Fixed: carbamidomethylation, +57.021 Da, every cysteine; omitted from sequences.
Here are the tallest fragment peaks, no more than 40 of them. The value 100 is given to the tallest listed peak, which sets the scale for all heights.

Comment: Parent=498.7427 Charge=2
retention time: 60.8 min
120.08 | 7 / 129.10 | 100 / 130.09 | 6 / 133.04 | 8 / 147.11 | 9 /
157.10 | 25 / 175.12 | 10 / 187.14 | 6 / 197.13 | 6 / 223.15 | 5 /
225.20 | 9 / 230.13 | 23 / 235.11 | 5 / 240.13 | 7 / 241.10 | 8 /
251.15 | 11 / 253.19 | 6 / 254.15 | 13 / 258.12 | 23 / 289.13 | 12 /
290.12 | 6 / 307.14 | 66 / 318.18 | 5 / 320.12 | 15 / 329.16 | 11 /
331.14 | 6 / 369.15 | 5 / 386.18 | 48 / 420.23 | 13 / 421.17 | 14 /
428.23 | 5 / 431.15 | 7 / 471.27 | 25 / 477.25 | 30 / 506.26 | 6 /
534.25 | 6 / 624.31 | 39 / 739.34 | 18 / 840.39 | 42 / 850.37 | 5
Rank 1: (carb)-ITDFGLCK 80%; else (carb)-LTDFGLCK 15%
The sequence fits with Ile and with Leu.
Neutral mass: 995.471 Da
Peaks accounted for for the first candidate: {"120.08": "imm. F", "129.10": "a1", "130.09": "y1-NH3", "133.04": "imm. C(cam)", "147.11": "y1", "157.10": "b1", "240.13": "b2-H2O", "289.13": "y2-H2O", "290.12": "y2-NH3", "307.14": "y2", "318.18": "int(FGL)", "320.12": "int(DFG)", "331.14": "int(GLC)", "420.23": "y3", "421.17": "int(TDFG)", "477.25": "y4", "624.31": "y5", "739.34": "y6", "840.39": "y7", "850.37": "b7"}

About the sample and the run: The sample was obtained from Homo sapiens. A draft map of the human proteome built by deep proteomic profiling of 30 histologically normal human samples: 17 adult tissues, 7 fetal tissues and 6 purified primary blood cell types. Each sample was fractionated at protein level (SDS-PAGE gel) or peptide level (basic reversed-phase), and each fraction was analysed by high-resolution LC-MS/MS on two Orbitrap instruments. Conditions of this sample: clinical group: histologically normal; time: adult; material: CD4+ T cells; extract: basic reversed-phase peptide fractionation; method: basic reversed-phase fractionation, LTQ Orbitrap Elite; fraction: 24. Proteins were proteolysed with trypsin. Dissociation method: HCD.